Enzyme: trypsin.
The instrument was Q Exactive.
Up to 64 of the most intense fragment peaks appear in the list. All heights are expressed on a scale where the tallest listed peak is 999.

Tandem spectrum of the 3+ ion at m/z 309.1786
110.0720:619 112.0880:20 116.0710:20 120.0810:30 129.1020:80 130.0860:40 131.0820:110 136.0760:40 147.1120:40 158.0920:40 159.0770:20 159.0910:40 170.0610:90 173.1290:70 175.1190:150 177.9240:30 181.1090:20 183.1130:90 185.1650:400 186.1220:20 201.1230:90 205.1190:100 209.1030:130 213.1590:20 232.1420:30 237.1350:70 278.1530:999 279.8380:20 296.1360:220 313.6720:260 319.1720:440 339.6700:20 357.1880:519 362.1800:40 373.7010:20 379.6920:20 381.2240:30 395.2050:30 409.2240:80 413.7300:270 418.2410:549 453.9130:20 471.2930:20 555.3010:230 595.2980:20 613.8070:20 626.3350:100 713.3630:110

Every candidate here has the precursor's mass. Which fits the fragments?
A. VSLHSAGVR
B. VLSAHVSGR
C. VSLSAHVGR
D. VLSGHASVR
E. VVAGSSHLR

B, which is VLSAHVSGR. Matched b and y fragment ions: 4 for A, 12 for B, 5 for C, 7 for D and 2 for E.

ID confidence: 99%
Labelled peaks:
- immonium H, 110.0720
- immonium R-NH3, 112.0880
- int(SA-CO), 131.0820
- y1-NH3, 158.0920
- int(SA), 159.0770
- int(LS-CO), 173.1290
- y1, 175.1190
- int(AH-CO), 181.1090
- int(LS-H2O), 183.1130
- a2, 185.1650
- int(LS), 201.1230
- int(AH), 209.1030
- b2, 213.1590
- y2, 232.1420
- int(HV), 237.1350
- y5(2+), 278.1530
- int(SAH), 296.1360
- y6(2+), 313.6720
- y3, 319.1720
- y7(2+), 357.1880
- int(SAHV), 395.2050
- y8(2+), 413.7300
- y4, 418.2410
- y5, 555.3010
- y6, 626.3350
- y7, 713.3630